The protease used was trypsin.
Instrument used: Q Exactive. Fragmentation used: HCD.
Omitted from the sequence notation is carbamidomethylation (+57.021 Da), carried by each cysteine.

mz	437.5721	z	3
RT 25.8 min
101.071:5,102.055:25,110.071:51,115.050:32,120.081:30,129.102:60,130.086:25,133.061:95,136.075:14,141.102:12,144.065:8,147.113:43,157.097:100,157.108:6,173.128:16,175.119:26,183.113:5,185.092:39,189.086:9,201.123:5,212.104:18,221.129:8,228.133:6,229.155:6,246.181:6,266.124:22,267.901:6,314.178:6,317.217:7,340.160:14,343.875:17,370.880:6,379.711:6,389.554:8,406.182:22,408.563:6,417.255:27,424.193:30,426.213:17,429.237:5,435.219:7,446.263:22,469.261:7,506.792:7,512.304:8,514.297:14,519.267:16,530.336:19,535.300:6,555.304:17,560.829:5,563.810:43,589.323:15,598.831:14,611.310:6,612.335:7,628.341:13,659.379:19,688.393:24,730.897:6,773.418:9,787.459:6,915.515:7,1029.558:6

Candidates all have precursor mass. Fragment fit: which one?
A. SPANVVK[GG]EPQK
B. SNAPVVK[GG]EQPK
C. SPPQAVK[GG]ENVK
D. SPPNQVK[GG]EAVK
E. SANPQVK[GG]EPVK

D, SPPNQVK[GG]EAVK. b and y ion matches: 4 for A, 2 for B, 6 for C, 11 for D and 3 for E.

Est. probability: 0.99
Fragment matches: [(101.07, "imm. Q"), (102.06, "imm. E"), (129.10, "y1-H2O"), (130.09, "y1-NH3"), (147.11, "y1"), (157.10, "a2"), (185.09, "b2"), (229.16, "y2-NH3"), (246.18, "y2"), (317.22, "y3"), (340.16, "int PNQ"), (408.56, "y10³⁺"), (429.24, "y4-NH3"), (446.26, "y4"), (555.30, "y9-NH3²⁺"), (563.81, "y9²⁺"), (612.34, "y10²⁺"), (688.39, "y5"), (787.46, "y6"), (915.52, "y7"), (1029.56, "y8")]